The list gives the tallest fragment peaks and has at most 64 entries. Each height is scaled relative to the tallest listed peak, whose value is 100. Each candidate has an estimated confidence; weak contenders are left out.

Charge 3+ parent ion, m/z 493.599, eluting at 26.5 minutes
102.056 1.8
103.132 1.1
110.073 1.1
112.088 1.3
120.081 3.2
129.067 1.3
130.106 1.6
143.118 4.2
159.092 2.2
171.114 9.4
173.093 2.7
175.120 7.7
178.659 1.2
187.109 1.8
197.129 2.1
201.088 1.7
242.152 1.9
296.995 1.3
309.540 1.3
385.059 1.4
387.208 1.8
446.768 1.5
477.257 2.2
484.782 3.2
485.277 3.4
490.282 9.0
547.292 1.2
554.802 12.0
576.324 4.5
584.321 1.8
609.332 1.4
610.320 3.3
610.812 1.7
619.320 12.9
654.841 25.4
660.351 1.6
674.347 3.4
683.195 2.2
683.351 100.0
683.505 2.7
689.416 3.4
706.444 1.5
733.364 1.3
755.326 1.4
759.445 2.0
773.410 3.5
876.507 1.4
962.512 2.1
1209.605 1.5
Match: LGAEESWIVYRR
Chance of being right: 0.99
Could also be: -
Modifications: none
Monoisotopic mass: 1477.7678 Da
Share of listed intensity explained: 83%
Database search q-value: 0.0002
Neutral mass: 1477.775 Da
Residues the ladder does not order: I8-R11
Labelled peaks: imm. E = 102.056 | imm. R-NH3 = 112.088 | internal GA = 129.067 | a2 = 143.118 | imm. W = 159.092 | b2 = 171.114 | internal AE-CO = 173.093 | y1 = 175.120 | internal AE = 201.088 | b3 = 242.152 | internal SWI = 387.208 | y6 2+ = 446.768 | y3-NH3 = 477.257 | y7 2+ = 490.282 | y8 2+ = 554.802 | y4-NH3 = 576.324 | y9-H2O 2+ = 610.320 | y9-NH3 2+ = 610.812 | y9 2+ = 619.320 | y10 2+ = 654.841 | y11-H2O 2+ = 674.347 | y11 2+ = 683.351 | y5-NH3 = 689.416 | y5 = 706.444 | y7-NH3 = 962.512

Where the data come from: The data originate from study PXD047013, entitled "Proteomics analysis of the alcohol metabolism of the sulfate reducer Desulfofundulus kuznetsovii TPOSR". The sample analysed here came from Desulfofundulus sp. TPOSR. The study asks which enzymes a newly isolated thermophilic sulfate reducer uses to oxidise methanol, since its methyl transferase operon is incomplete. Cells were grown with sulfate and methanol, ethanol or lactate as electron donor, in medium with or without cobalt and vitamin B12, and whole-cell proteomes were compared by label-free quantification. Sample details: strain: TPOSR (DSM 110707); genome: GCF_011393055.1; material: cells; treatment: lactate (20 mM) as electron donor; time: mid-exponential phase. The digestion used trypsin. Acquired on Orbitrap Exploris 480 with HCD.